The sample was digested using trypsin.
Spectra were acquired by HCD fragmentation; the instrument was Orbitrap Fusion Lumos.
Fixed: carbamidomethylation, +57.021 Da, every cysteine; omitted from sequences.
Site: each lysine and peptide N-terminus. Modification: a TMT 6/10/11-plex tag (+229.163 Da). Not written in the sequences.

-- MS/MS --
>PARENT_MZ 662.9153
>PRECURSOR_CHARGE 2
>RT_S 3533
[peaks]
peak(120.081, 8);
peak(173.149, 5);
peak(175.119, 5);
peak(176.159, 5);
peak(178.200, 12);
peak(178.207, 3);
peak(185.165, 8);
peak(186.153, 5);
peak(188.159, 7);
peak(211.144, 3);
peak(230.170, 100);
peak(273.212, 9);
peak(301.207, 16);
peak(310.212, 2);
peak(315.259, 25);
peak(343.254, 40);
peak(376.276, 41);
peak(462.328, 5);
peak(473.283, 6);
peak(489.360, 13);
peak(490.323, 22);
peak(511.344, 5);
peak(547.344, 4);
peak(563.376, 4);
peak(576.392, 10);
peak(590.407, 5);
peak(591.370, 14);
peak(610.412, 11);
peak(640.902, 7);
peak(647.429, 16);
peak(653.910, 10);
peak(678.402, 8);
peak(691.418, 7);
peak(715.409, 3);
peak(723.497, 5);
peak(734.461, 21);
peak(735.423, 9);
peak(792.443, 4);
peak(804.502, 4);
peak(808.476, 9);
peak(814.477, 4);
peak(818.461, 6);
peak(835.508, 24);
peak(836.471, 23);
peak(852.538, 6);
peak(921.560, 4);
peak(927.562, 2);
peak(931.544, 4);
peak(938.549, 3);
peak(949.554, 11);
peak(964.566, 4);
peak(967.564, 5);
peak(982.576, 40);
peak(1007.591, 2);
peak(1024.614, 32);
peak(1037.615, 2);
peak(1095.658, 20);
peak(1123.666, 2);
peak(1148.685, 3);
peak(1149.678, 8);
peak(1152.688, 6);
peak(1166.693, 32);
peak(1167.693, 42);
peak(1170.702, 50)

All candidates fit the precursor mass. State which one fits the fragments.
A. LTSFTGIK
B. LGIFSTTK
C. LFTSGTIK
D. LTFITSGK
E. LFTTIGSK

C fits best.

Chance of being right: 99%
Identified fragments: 376.28 y1, 489.36 y2, 590.41 y3, 647.43 y4, 734.46 y5, 835.51 y6, 982.58 y7, 343.25 b1, 490.32 b2, 591.37 b3, 678.40 b4, 735.42 b5, 836.47 b6, 949.55 b7, 964.57 y7-H2O, 818.46 b6-H2O, 931.54 b7-H2O, 315.26 a1, 462.33 a2, 563.38 a3, 808.48 a6, 921.56 a7, 653.91 prec-H2O++, 120.08 F immonium, 230.17 whole tag